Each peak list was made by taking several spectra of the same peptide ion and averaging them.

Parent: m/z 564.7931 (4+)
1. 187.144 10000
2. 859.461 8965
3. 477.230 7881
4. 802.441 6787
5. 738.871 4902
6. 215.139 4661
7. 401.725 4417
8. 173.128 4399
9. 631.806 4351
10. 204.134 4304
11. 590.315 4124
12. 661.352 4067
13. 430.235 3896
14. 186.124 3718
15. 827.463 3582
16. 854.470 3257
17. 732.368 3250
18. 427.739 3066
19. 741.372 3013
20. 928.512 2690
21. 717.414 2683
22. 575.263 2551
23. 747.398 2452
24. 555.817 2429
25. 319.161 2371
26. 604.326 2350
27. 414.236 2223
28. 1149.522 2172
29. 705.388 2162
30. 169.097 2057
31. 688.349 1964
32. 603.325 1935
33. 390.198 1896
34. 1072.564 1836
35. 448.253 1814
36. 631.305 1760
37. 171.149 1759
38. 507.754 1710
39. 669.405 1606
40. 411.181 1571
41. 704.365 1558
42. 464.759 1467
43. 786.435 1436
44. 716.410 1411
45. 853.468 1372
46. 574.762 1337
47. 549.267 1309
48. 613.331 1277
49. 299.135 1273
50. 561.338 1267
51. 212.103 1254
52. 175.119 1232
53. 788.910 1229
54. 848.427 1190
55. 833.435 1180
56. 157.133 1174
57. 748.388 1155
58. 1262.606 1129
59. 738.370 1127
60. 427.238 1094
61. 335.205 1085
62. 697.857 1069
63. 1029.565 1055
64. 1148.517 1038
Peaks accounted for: 204.134 y2, 319.161 y3, 390.198 y4, 477.230 y5, 590.315 y6, 661.352 y7, 1072.564 y11, 704.365 y14++, 748.388 b6, 186.124 y2-H2O, 171.149 a2, 299.135 internal PNS
Peptide candidates:
1. VVK[Carboxymethyl]TFDTPTHPNSLALSADGK | 90%
Modifications: carboxymethylation on K3 | Chemical formula: C99H158N26O34 | Calculated mass: 2255.1434 Da | From protein: Uncharacterized protein YncE (yncE, P76116) | Species: Escherichia coli | Residues whose order the peaks leave open: V1-D6, P8-H10, P11-L14, G20-K21

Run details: Sample from Escherichia coli. Tandem mass spectra were obtained by HCD.